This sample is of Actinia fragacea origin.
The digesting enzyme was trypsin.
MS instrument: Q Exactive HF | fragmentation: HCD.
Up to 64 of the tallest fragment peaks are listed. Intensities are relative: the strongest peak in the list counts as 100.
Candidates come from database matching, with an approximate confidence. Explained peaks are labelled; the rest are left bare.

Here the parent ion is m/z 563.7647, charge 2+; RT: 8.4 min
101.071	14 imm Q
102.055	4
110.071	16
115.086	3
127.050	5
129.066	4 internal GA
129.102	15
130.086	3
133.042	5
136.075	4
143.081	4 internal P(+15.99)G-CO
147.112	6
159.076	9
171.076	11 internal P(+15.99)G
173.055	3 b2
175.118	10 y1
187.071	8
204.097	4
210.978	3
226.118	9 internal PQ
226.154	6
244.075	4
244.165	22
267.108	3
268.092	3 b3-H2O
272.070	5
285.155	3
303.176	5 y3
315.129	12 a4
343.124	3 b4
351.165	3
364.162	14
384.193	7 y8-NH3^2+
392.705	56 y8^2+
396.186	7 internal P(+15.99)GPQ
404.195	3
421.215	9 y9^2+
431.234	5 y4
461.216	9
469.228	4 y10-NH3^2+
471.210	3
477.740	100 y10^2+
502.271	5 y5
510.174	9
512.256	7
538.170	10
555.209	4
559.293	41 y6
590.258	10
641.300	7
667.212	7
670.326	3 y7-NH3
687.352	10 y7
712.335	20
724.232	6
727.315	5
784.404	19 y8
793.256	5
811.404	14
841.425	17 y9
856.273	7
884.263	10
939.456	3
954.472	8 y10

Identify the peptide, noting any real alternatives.
- GDP(+15.99)GPQGAQGAR, probability 90%

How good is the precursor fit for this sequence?
The m/z should be 563.7654 in theory, so the error is -1.3 ppm.

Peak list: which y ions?
y1, y3, y4, y5, y6, y7, y8, y9 and y10.

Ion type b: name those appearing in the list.
b2 and b4.